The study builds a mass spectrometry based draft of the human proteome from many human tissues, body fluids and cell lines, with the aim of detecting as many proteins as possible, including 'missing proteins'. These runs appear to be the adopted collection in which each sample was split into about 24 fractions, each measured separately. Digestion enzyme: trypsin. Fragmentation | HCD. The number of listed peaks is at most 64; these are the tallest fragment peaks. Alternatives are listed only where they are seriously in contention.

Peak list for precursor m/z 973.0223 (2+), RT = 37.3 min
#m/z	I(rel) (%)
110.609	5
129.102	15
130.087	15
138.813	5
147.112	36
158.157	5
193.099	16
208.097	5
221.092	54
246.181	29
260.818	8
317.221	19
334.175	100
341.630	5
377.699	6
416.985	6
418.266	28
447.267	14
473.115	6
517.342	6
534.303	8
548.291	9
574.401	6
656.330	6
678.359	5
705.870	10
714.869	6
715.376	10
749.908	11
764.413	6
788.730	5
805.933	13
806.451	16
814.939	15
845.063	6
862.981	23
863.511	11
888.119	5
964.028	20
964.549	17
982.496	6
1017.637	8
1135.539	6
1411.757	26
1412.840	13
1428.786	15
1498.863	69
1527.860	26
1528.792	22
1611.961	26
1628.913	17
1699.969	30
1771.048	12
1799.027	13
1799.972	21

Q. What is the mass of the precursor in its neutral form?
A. 1944.030 Da, i.e. (m/z − 1.00728) × 2.

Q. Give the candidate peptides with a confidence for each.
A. GYLISGSSYARSSVVTAVK (confidence 99%)

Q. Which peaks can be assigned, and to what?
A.
147.112 y1+
246.181 y2+
317.221 y3+
418.266 y4+
517.342 y5+
1411.757 y14+
749.908 y15++
806.451 y16++
862.981 y17++
221.092 b2+
334.175 b3+
447.267 b4+
534.303 b5+
678.359 b7+
714.869 b14++
764.413 b15++
129.102 y1-H2O+
130.087 y1-NH3+
656.330 b13-H2O++
705.870 b14-H2O++
805.933 b16-H2O++
193.099 a2+
964.028 p-H2O++